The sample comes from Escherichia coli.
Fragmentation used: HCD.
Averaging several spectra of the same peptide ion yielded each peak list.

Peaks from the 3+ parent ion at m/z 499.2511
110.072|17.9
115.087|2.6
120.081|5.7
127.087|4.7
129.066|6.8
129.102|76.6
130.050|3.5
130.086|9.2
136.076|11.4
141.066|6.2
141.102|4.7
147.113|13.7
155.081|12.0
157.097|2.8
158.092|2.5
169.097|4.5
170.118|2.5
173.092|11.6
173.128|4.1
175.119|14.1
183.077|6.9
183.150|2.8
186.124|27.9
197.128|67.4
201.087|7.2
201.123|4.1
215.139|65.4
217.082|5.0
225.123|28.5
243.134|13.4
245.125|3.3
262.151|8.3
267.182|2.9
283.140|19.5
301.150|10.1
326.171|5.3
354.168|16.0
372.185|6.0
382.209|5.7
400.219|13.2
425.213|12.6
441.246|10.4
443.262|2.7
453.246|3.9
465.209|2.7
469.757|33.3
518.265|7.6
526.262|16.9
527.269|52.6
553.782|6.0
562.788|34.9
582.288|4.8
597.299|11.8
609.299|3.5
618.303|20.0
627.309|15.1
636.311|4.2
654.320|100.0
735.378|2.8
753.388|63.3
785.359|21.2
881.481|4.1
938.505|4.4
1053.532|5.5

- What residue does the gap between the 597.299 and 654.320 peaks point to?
  The spacing comes out at 57.021. That corresponds to glycine (G), residue mass 57.021.

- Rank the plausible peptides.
  ELEAN[Deamidated]GKVGATYSR
Est. probability: 0.99
Runners-up: none

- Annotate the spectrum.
  129.066 -> internal GA; 129.102 -> internal VG-CO; 136.076 -> imm(Y); 155.081 -> internal AT-H2O; 157.097 -> internal VG; 158.092 -> y(1)-NH3; 173.092 -> internal AT; 175.119 -> y(1); 183.077 -> internal EA-H2O; 186.124 -> internal GK; 201.087 -> internal EA; 215.139 -> a(2); 225.123 -> b(2)-H2O; 243.134 -> b(2); 245.125 -> y(2)-NH3; 262.151 -> y(2); 301.150 -> internal N[Deamidated]GK; 354.168 -> b(3)-H2O; 372.185 -> internal AN[Deamidated]GK; 400.219 -> internal N[Deamidated]GKV; 425.213 -> y(3); 441.246 -> y(8) 2+; 469.757 -> y(9) 2+; 518.265 -> y(10)-H2O 2+; 526.262 -> y(4); 527.269 -> y(10) 2+; 553.782 -> y(11)-H2O 2+; 562.788 -> y(11) 2+; 597.299 -> y(5); 618.303 -> y(12)-H2O 2+; 627.309 -> y(12) 2+; 636.311 -> y(6)-H2O; 654.320 -> y(6); 735.378 -> y(7)-H2O; 753.388 -> y(7); 881.481 -> y(8); 938.505 -> y(9); 1053.532 -> y(10)

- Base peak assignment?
  The annotation at m/z 654.320 is y(6), which stands for the last 6 residues (GATYSR), charge 1+.

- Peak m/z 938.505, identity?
  For m/z 938.505, the assignment is y(9): the last 9 residues (GKVGATYSR), charge 1+.

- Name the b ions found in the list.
  b2.